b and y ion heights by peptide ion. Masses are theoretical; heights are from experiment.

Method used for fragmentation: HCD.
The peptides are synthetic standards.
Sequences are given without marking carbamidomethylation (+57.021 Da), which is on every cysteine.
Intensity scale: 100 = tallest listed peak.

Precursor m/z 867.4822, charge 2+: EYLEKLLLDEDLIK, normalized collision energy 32
147.113 44 [y1]
260.197 42 [y2]
293.113 91 [b2]
373.281 26 [y3]
406.197 37 [b3]
488.308 20 [y4]
535.240 20 [b4]
600.366 22 [y10++]
617.350 39 [y5]
663.335 11 [b5]
664.887 10 [y11++]
681.345 11 [b11++]
721.429 18 [y12++]
732.377 45 [y6]
776.419 53 [b6]
794.429 3 [b13++]
802.961 10 [y13++]
845.461 67 [y7]
889.503 26 [b7]
958.546 100 [y8]
1002.587 14 [b8]
1071.630 92 [y9]
1117.614 8 [b9]
1199.725 44 [y10]
1328.767 30 [y11]
1361.683 29 [b11]
1441.851 8 [y12]
1474.768 9 [b12]
1587.852 1 [b13]

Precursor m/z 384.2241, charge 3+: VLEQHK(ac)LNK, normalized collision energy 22
147.113 3 [y1]
213.160 8 [b2]
261.156 2 [y2]
341.206 2 [y5++]
374.240 2 [y3]
405.235 4 [y6++]
469.756 46 [y7++]
470.261 11 [b4]
526.298 100 [y8++]
544.345 4 [y4]
681.404 6 [y5]
809.463 2 [y6]

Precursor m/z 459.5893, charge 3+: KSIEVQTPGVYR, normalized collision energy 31
175.119 8 [y1]
216.134 1 [b2]
296.166 46 [y5++]
329.218 2 [b3]
338.182 9 [y2]
343.198 3 [b6++]
346.690 3 [y6++]
393.721 1 [b7++]
437.251 7 [y3]
458.261 17 [b4]
460.253 1 [y8++]
494.272 36 [y4]
557.329 28 [b5]
591.325 100 [y5]
685.388 16 [b6]
692.373 16 [y6]
786.436 4 [b7]

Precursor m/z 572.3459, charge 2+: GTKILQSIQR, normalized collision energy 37
159.076 4 [b2]
175.119 15 [y1]
287.171 9 [b3]
303.178 7 [y2]
400.255 27 [b4]
416.262 5 [y3]
493.311 7 [y8++]
503.294 23 [y4]
513.340 4 [b5]
631.352 40 [y5]
728.430 1 [b7]
744.436 100 [y6]
857.520 55 [y7]
985.615 6 [y8]

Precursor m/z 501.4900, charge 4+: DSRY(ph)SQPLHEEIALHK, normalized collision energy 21
147.113 1 [y1]
203.066 1 [b2]
284.172 1 [y2]
291.192 1 [y5++]
301.602 2 [b4++]
345.118 6 [b5++]
396.224 14 [y10+++]
397.256 3 [y3]
409.147 21 [b6++]
468.293 4 [y4]
474.861 2 [b11+++]
488.764 5 [y8++]
545.306 2 [y9++]
582.745 1 [b9++]
593.833 100 [y10++]
600.965 4 [y14+++]
602.197 2 [b4]
619.616 2 [b15+++]
629.975 2 [y15+++]
657.862 3 [y11++]
689.229 4 [b5]
711.788 6 [b11++]
768.330 4 [b12++]
817.288 7 [b6]
839.462 1 [y7]